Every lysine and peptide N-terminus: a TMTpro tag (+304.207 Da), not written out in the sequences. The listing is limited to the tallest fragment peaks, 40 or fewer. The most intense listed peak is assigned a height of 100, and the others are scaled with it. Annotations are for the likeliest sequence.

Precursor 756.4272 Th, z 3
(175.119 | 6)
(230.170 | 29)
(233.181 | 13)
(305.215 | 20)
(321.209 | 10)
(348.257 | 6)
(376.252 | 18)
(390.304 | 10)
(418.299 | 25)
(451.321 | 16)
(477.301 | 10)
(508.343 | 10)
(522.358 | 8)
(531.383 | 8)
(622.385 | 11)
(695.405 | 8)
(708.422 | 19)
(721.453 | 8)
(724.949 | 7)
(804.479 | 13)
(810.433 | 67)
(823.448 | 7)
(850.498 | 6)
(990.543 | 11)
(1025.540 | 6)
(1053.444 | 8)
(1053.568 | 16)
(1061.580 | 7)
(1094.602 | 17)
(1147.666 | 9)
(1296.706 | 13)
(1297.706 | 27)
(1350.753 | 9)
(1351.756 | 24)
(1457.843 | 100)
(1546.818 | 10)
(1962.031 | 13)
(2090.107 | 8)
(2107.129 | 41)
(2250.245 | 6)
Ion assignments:
451.321	y1+
508.343	y2+
622.385	y3+
721.453	y4+
850.498	y5+
1147.666	y8+
1457.843	y11+
376.252	b1+
477.301	b2+
695.405	b4+
810.433	b5+
1546.818	b12+
823.448	b13++
348.257	a1+
305.215	cleaved tag
Peptide matches:
#1 ATFADGPRPTVEVNGK | firm
Modifications: only the fixed ones
Explained intensity: 46%
Backbone bonds with an ion: 10 of 15
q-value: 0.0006
Organism: Mus musculus
Order not shown by the fragments: F3-A4, G6-R8, P9-V11

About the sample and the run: Material from Mus musculus was analysed. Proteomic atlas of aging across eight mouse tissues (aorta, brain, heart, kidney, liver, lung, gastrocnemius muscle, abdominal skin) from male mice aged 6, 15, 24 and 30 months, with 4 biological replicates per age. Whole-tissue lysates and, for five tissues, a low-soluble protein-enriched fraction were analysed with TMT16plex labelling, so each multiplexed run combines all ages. Conditions of this sample: strain: C57BL/6J; genotype: wild type; mixed in run: ages 6, 15, 24 and 30 months. Protein cleavage by trypsin. MS instrument: Orbitrap Fusion Lumos.